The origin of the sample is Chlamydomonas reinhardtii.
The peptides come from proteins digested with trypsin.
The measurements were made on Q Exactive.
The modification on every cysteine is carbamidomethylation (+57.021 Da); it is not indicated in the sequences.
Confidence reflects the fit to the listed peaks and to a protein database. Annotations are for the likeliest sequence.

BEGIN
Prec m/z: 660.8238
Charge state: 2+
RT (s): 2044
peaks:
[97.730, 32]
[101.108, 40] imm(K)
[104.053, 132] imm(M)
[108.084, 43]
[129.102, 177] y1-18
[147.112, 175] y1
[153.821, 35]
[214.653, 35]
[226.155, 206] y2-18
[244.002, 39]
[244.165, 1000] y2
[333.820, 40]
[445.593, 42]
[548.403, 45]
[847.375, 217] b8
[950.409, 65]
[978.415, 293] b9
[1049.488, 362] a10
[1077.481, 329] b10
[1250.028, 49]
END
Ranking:
- VRCESSGAMVPK	90%
Modified residues: only the fixed ones
Formula: C53H93N17O18S2
Calculated mass: 1319.6326 Da
Precursor mass error: +0.3 ppm
Explained intensity: 87%
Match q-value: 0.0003
Protein: 40S ribosomal protein S26 (CHLRE_16g682300v5, A0A2K3CV04)
Location: 21-32
Residues whose order the peaks leave open: V1-A8